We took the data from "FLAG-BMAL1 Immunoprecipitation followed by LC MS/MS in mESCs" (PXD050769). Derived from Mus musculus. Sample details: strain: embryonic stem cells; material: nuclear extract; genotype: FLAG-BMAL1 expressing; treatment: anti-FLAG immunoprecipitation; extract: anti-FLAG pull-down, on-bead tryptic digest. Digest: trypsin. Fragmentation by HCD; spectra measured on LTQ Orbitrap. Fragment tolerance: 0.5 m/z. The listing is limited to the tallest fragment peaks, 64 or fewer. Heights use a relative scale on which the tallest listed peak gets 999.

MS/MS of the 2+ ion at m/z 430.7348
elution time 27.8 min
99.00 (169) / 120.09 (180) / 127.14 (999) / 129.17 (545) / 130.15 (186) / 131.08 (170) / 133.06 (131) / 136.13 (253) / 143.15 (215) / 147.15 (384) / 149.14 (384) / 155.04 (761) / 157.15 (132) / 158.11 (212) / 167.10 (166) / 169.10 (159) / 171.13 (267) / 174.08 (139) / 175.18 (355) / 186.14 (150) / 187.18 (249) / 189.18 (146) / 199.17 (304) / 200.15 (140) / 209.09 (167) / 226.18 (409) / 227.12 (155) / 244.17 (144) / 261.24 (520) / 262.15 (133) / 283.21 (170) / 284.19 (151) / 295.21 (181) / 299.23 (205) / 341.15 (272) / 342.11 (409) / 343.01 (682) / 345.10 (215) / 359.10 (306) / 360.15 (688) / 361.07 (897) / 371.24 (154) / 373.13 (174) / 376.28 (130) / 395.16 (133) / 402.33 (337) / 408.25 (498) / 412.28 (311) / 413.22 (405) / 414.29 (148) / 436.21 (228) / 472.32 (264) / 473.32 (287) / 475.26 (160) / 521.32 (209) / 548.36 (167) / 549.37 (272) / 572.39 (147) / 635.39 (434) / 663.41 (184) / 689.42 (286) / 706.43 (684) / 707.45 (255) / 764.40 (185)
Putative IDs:
1. GPANIFNK (0.99)
Formula: C39H61N11O11 | Error: -0.2 ppm | Cleavages seen: 7 of 7 | Residues whose order the peaks leave open: none
Peaks accounted for: [(120.09, "imm F"), (127.14, "a2"), (129.17, "y1-H2O"), (147.15, "y1"), (155.04, "b2"), (226.18, "b3"), (244.17, "y2-NH3"), (261.24, "y2"), (402.33, "y7 2+"), (408.25, "y3"), (436.21, "b5-NH3"), (521.32, "y4"), (635.39, "y5"), (689.42, "y6-NH3"), (706.43, "y6"), (707.45, "y6 isotope")]